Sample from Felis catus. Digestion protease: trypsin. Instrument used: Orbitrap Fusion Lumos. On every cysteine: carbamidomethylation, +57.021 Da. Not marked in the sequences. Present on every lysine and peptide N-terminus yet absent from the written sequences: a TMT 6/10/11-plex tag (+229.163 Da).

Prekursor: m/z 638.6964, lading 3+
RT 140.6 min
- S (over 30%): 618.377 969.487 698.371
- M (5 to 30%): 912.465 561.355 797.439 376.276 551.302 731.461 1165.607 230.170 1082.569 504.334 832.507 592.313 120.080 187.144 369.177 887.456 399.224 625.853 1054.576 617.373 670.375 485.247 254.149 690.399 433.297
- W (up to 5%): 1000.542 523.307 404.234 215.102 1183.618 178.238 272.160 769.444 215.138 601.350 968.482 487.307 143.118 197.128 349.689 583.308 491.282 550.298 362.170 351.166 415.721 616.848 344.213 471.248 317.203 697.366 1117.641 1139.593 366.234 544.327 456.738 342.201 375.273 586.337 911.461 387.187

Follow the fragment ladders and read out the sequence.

Precursor record: m/z 638.6964 | charge 3+ | neutral mass 1913.067 Da.

From a start of water plus a proton (19.018), the y ions read from the C-terminal end:
y1 376.276: +357.258 = K(+229.16)
y2 504.334: +128.058 = Q
y3 561.355: +57.021 = G
y4 618.377: +57.022 = G
y5 731.461: +113.084 = L/I
y6 832.507: +101.046 = T
y(n) 1117.641: +285.134 = a gap that fits E + R, or V + W (order open)
Final y -> MH+: 796.43 = an unassigned stretch

b ions read from the N-terminal end; the starting point is a proton (1.007):
b1 317.203: +316.196 = S with the terminal +229.16
b2 404.234: +87.031 = S
b3 551.302: +147.068 = F
b4 698.371: +147.069 = F
b5 797.439: +99.068 = V
b6 912.465: +115.026 = tentatively D
b7 969.487: +57.022 = G
b8 1082.569: +113.082 = L/I
b9 1183.618: +101.049 = T

These singly charged ions give only part of the sequence: SSFFV(115.026 Da)GLTLGGQK. Mass does not tell L from I, so L stands for either.

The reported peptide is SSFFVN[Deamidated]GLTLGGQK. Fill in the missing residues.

115.026 Da is N[Deamidated], whose residues add up to 115.027.
Peptide mass: 1913.066 Da (calculated).

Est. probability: 99%
Fragment annotation:
120.080  immonium F
187.144  int(LT-28)
197.128  int(LT-18)
215.102  int(VN[Deamidated])
215.138  int(LT)
230.170  tag ion
254.149  int(GLT-18)
272.160  int(GLT)
317.203  b1
362.170  int(FVN[Deamidated])
366.234  y5^2+
376.276  y1
387.187  int(N[Deamidated]GLT)
404.234  b2
487.307  y2-17
504.334  y2
523.307  a3
544.327  y3-17
551.302  b3
561.355  y3
601.350  y4-17
618.377  y4
670.375  a4
698.371  b4
731.461  y5
769.444  a5
797.439  b5
832.507  y6
912.465  b6
969.487  b7
1054.576  a8
1082.569  b8
1117.641  y9
1165.607  b9-18
1183.618  b9